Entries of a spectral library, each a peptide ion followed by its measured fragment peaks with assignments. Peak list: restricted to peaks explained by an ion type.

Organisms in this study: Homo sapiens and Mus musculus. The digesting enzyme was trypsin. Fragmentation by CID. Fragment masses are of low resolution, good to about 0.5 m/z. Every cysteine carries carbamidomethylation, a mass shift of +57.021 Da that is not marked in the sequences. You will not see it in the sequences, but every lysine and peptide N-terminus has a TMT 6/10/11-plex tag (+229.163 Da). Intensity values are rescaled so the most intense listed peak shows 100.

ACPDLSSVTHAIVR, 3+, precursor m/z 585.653
387.3;21 y3
441.7;16 y8 2+
458.2;48 y4
461.3;24 b2
541.9;63 y10 2+
579.7;54 prec-H2O 3+
595.3;67 y5
640.5;48 b10-H2O 2+
649.3;36 b10 2+
673.3;60 b4
684.9;20 b11 2+
696.6;100 y6
795.5;13 y7
882.5;22 y8
942.4;27 b7-H2O
960.4;19 b7
Probability: 99%